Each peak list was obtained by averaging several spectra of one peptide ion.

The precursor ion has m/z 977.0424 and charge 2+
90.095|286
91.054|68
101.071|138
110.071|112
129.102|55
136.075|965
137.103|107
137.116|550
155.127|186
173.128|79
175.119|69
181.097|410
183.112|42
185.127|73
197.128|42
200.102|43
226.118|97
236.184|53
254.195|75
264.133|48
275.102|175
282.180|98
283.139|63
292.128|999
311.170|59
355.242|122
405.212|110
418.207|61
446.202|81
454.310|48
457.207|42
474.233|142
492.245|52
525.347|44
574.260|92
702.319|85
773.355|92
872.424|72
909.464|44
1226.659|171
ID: YQISVK[Label:13C(6)15N(2)]PQGYQQAVTVK[Label:13C(6)15N(2)]
Confidence: 99%
Formula: C76[13C]12H141N19[15N]4O26
Calculated mass: 1952.0702 Da
Share of listed intensity explained: 71%
From protein: Outer membrane protein assembly factor BamC (bamC, P0A903)
Position in protein: 161-177
Organism: Escherichia coli
Ion assignments:
90.095|286 <?>
91.054|68 <?>
101.071|138 <immonium Q>
110.071|112 <?>
129.102|55 <?>
136.075|965 <immonium Y>
137.103|107 <?>
137.116|550 <y1-H2O>
155.127|186 <y1>
173.128|79 <?>
175.119|69 <?>
181.097|410 <?>
183.112|42 <?>
185.127|73 <?>
197.128|42 <?>
200.102|43 <int QA>
226.118|97 <int PQ>
236.184|53 <y2-H2O>
254.195|75 <y2>
264.133|48 <a2>
275.102|175 <b2-NH3>
282.180|98 <?>
283.139|63 <int PQG>
292.128|999 <b2>
311.170|59 <?>
355.242|122 <y3>
405.212|110 <b3>
418.207|61 <?>
446.202|81 <int PQGY>
454.310|48 <y4>
457.207|42 <?>
474.233|142 <b4-H2O>
492.245|52 <b4>
525.347|44 <y5>
574.260|92 <int PQGYQ>
702.319|85 <int PQGYQQ>
773.355|92 <?>
872.424|72 <?>
909.464|44 <?>
1226.659|171 <y11>

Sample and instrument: Organism of origin: Escherichia coli. Fragmentation by HCD.